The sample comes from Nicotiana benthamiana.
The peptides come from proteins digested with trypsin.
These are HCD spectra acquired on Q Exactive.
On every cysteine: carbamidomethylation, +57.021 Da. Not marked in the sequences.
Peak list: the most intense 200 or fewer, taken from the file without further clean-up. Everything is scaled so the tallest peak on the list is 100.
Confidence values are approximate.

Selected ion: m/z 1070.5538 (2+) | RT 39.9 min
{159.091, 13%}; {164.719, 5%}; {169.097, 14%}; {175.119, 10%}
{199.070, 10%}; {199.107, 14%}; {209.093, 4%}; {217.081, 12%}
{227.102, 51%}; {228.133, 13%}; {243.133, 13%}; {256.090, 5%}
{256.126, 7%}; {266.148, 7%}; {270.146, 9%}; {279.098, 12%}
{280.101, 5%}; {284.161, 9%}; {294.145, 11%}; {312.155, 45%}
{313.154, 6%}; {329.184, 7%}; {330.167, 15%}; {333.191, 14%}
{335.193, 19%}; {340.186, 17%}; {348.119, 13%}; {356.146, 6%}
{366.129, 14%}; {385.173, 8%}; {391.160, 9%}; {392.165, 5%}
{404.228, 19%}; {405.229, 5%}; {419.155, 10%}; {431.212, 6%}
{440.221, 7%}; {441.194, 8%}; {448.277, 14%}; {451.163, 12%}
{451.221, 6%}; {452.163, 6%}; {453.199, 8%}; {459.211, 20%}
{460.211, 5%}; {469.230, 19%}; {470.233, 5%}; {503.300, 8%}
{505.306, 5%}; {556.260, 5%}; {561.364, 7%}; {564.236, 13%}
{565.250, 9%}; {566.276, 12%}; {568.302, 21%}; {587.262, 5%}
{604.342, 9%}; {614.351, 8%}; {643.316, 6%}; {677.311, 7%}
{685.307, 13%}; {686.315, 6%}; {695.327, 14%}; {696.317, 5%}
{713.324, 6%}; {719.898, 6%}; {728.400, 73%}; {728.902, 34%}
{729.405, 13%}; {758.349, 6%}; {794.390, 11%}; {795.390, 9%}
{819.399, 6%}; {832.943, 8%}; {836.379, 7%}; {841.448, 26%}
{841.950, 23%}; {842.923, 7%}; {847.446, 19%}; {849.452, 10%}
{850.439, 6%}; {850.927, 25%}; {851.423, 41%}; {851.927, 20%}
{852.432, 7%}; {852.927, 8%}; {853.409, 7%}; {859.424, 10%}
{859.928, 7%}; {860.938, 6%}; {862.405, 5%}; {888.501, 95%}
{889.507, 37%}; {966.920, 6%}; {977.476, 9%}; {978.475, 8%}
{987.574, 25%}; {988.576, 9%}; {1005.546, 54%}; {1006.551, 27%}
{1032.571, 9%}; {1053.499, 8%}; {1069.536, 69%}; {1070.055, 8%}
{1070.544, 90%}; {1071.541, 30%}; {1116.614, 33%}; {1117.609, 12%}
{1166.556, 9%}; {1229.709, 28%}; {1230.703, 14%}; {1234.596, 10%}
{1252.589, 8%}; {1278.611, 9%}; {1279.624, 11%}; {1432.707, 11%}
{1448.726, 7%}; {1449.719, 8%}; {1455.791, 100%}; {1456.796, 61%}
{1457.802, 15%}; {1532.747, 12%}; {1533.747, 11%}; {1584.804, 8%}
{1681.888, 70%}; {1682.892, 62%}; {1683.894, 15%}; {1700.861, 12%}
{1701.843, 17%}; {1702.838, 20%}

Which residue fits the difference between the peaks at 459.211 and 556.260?
Difference 97.049, in line with proline (P) (residue mass 97.053).

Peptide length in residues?
The peptide is 19 residues long.

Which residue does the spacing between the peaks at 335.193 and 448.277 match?
Measured gap 113.084 versus residue mass 113.084: a match to leucine or isoleucine (L/I).

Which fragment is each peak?
y3 at 335.193, y4 at 448.277, y5 at 561.364, y8 at 888.501, y9 at 987.574, y10 at 1116.614, y11 at 1229.709, y13 at 1455.791, y13^2 at 728.400, y15 at 1681.888, y15^2 at 841.448, b2 at 217.081, b3 at 330.167, b4 at 459.211, b5 at 556.260, b6 at 685.307, b11 at 1252.589, y15-NH3^2 at 832.943, b2-H2O at 199.070, b3-H2O at 312.155, b4-H2O at 441.194, b11-H2O at 1234.596, a4 at 431.212, p^2 at 1070.544, int. PT at 199.107, int. EP-H2O at 209.093, int. EP at 227.102, int. IE at 243.133, int. IEP at 340.186, int. EPE at 356.146, int. EPEP at 453.199, int. IEPE at 469.230, int. PELEV at 568.302, int. PEPELE at 695.327, b4 M+1 at 460.211, int. IEPE M+1 at 470.233, b6 M+1 at 686.315, y13^2 M+1 at 728.902, y13^2 M+2 at 729.405, y15^2 M+1 at 841.950, y8 M+1 at 889.507, y9 M+1 at 988.576, y10 M+1 at 1117.609, y11 M+1 at 1230.703, y13 M+1 at 1456.796, y13 M+2 at 1457.802, y15 M+1 at 1682.892, y15 M+2 at 1683.894

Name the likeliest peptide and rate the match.
1. ESIEPEPELEVPTELITSK (confidence 99%)

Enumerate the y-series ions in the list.
y3, y4, y5, y8, y9, y10, y11, y13 and y15.

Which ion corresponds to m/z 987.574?
The ion y9 gives the peak at m/z 987.574; it corresponds to the last 9 residues (VPTELITSK), charge 1+.

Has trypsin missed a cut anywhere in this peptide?
No missed sites.

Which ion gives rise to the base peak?
At m/z 1455.791 the ion is y13, which denotes the last 13 residues (PELEVPTELITSK), charge 1+.